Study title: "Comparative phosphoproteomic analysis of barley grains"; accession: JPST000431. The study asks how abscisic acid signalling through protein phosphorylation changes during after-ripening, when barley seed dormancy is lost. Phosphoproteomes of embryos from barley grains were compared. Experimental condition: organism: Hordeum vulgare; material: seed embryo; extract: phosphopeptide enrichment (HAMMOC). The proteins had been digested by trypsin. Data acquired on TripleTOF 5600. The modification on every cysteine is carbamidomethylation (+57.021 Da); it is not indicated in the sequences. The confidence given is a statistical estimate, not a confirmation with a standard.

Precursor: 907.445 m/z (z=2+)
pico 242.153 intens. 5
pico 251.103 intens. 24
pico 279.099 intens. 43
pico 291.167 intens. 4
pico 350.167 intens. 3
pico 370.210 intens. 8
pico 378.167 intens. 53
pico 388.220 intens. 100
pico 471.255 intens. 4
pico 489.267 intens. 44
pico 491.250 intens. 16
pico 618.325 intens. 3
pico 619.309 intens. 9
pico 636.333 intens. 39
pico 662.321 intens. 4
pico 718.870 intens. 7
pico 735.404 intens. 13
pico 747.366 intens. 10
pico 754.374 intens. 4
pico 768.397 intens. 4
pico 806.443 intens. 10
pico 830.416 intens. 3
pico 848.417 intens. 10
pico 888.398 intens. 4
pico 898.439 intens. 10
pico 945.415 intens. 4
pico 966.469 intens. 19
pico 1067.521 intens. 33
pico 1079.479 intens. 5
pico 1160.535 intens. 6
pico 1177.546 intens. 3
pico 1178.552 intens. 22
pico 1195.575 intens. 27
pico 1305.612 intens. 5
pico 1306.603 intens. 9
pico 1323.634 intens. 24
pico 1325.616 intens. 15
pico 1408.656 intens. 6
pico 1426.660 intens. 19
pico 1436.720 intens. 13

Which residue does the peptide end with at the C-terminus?
It is lysine (K).

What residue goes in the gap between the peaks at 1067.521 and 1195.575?
Delta = 128.054; match: glutamine (Q) (residue mass 128.059).

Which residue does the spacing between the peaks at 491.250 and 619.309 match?
Subtraction gives 128.059, which matches the residue mass of glutamine (Q) (128.059).

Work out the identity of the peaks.
y_3	291.17
y_4	388.22
y_5	489.27
y_6	636.33
y_7	735.40
y_8	806.44
y_9	966.47
y_10	1067.52
y_11	1195.58
y_12	1323.63
y_12(2+)	662.32
y_13	1436.72
y_13(2+)	718.87
y_14(2+)	768.40
b_2	279.10
b_3	378.17
b_4	491.25
b_5	619.31
b_6	747.37
b_7	848.42
b_9	1079.48
b_10	1178.55
b_11	1325.62
b_12	1426.66
y_4-H2O	370.21
y_5-H2O	471.26
y_6-H2O	618.33
y_12-H2O	1305.61
y_12-NH3	1306.60
b_10-H2O	1160.54
b_12-H2O	1408.66
a_2	251.10
a_3	350.17
precursor-H2O(2+)	898.44

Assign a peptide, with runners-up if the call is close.
DYVLQQTCAVFTPGSK
Chance of being right: 99%